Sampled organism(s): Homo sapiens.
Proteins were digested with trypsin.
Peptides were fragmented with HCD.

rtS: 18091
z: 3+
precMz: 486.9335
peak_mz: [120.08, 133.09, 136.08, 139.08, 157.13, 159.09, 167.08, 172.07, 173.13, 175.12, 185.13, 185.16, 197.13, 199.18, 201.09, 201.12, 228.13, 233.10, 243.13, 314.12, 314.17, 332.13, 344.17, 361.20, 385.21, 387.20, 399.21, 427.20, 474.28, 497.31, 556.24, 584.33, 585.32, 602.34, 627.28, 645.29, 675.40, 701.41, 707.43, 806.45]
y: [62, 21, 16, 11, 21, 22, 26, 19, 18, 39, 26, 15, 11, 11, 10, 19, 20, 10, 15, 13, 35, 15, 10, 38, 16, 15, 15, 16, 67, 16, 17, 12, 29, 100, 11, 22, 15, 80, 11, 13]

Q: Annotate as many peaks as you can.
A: 175.12 is y_1, 361.20 is y_2, 474.28 is y_3, 602.34 is y_4, 701.41 is y_5, 332.13 is b_3, 645.29 is b_6, 344.17 is y_2-NH3, 584.33 is y_4-H2O, 585.32 is y_4-NH3, 314.12 is b_3-H2O, 427.20 is b_4-H2O, 556.24 is b_5-H2O, 627.28 is b_6-H2O, 233.10 is a_2, 157.13 is int. AL-CO, 185.13 is int. AL, 201.09 is int. EA, 228.13 is int. VQ, 243.13 is int. LE, 314.17 is int. ALE, 385.21 is int. ALEA, 159.09 is immonium W

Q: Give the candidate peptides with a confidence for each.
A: EMALEAIVQLWR
ID confidence: firm, 99%

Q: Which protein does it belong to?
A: Golgi-specific brefeldin A-resistance guanine nucleotide exchange factor 1 (GBF1, Q92538), residues 520 to 531.

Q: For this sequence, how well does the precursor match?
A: Error in ppm: +5.9 (calculated m/z 486.9306).

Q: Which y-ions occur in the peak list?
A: y1, y2, y3, y4 and y5.